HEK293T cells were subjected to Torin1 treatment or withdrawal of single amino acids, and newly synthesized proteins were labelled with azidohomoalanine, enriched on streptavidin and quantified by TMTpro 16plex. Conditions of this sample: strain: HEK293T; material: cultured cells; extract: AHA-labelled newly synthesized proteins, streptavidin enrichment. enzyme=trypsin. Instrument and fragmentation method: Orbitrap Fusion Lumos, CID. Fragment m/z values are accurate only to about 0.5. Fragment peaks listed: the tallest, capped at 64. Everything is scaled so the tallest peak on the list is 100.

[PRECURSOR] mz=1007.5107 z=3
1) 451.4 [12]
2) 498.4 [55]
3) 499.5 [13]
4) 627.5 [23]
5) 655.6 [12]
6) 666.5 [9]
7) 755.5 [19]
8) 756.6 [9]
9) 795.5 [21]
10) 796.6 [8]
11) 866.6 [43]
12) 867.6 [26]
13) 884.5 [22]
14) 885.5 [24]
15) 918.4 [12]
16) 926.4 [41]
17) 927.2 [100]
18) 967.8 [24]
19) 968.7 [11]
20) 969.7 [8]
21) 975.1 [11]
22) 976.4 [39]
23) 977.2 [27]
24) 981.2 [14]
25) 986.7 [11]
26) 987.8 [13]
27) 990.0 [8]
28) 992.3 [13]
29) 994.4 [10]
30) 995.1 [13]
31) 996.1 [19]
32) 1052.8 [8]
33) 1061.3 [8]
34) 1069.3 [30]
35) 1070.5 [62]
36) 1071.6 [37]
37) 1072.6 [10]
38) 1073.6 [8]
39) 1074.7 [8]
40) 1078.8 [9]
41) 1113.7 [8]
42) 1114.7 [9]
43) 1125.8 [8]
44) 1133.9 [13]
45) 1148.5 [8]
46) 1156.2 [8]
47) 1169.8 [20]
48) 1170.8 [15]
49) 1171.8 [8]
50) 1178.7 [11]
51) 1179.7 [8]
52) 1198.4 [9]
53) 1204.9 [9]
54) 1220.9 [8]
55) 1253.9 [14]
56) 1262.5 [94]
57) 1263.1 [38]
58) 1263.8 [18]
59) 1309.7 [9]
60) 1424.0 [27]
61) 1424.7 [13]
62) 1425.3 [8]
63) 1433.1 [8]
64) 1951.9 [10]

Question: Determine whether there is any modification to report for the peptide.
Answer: Yes, namely a TMTpro tag on the N-terminus.

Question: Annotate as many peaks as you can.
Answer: 498.4 (y4), 627.5 (y5 +E), 755.5 (y6 +Q), 884.5 (y7 +E), 1070.5 (y8 +W), 1113.7 (y18(2+)), 666.5 (b3 +(+304.21)-DFV), 795.5 (b4 +E), 866.6 (b5 +A), 1178.7 (b8 +PSQ), 1309.7 (b9 +M), 655.6 (b9(2+)), 926.4 (b13(2+)), 976.4 (b14(2+) +V), 1133.9 (b16(2+) +WE), 1262.5 (b18(2+) +QE), 1424.0 (b21(2+) +PLL), 1069.3 (b15(2+) or y17-H2O(2+)), 1169.8 (y9 or y19-NH3(2+)), 499.5 (y4 isotope), 756.6 (y6 isotope), 796.6 (b4 isotope), 1071.6 (y8 isotope), 1179.7 (b8 isotope)

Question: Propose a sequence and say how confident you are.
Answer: (+304.21)-DFVEAPSQMLENWVWEQEPLLR (99%)

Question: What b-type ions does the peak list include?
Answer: b3, b4, b5, b8, b9, b13, b14, b16, b18 and b21.

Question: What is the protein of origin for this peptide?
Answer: Thimet oligopeptidase (THOP1, P52888), residues 499 to 520.

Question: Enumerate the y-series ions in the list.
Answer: y4, y5, y6, y7, y8 and y18.